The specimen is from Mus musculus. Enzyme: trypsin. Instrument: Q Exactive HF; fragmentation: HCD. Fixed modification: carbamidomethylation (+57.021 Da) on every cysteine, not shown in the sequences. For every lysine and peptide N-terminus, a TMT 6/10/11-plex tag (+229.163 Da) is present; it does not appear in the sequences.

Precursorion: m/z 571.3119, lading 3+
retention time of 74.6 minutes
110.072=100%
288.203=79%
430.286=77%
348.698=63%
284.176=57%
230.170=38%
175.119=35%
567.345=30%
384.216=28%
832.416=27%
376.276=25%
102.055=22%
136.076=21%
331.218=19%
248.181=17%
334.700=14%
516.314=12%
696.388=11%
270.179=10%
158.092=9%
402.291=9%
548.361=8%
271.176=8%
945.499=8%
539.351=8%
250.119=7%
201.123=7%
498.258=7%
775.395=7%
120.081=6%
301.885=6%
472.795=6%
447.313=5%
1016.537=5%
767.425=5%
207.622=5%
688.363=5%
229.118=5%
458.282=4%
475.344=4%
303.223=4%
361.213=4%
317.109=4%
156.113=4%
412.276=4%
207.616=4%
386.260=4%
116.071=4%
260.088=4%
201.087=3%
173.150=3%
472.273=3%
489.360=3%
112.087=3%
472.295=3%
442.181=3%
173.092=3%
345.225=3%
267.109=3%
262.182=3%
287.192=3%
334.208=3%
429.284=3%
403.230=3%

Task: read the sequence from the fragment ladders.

Given a precursor m/z of 571.3119 and a charge of 3+, the neutral mass equals 1710.914 Da.

The y ladder begins at 19.018 (water plus a proton) and is read from the C-terminus:
y1 175.119: +156.101 = R
y2 288.203: +113.084 = L/I
y3 403.230: +115.027 = D
y4 516.314: +113.084 = L/I
y6 688.363: +172.049 = perhaps D + G (order unknown)
y7 775.395: +87.032 = S
y8 832.416: +57.021 = G
y9 945.499: +113.083 = L/I
y10 1016.537: +71.038 = A
What remains between the final y ion and the whole peptide (MH+)? 695.38 = a stretch that the mass alone does not identify

b ladder from the N-terminus, baseline proton = 1.007:
b1 331.218: +330.211 = T with the terminal +229.16
b2 430.286: +99.068 = V
b3 567.345: +137.059 = H
b4 696.388: +129.043 = E
b5 767.425: +71.037 = A

These steps get as far as TVHEALGS(172.049 Da)LDLR, leaving the gaps open. Mass does not tell L from I, so L stands for either.

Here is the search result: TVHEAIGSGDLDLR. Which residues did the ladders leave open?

GD accounts for the 172.049 gap (calc. 172.048).
Total: 1710.910 Da calculated, 1710.914 Da from the precursor.

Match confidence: 99%
Matched peaks: imm. E (102.055) | imm. H (110.072) | imm. R-NH3 (112.087) | y1-NH3 (158.092) | int. EA-CO (173.092) | y1 (175.119) | int. EA (201.087) | int. DL-CO (201.123) | int. DL (229.118) | cleaved tag (230.170) | int. SGD (260.088) | int. HE (267.109) | y2-NH3 (271.176) | b3^2+ (284.176) | y2 (288.203) | a1 (303.223) | int. GSGD (317.109) | b1 (331.218) | b4^2+ (348.698) | b5^2+ (384.216) | a2 (402.291) | y3 (403.230) | b2-H2O (412.276) | b2 (430.286) | y4 (516.314) | a3 (539.351) | b3 (567.345) | y6 (688.363) | b4 (696.388) | b5 (767.425) | y7 (775.395) | y8 (832.416) | y9 (945.499) | y10 (1016.537)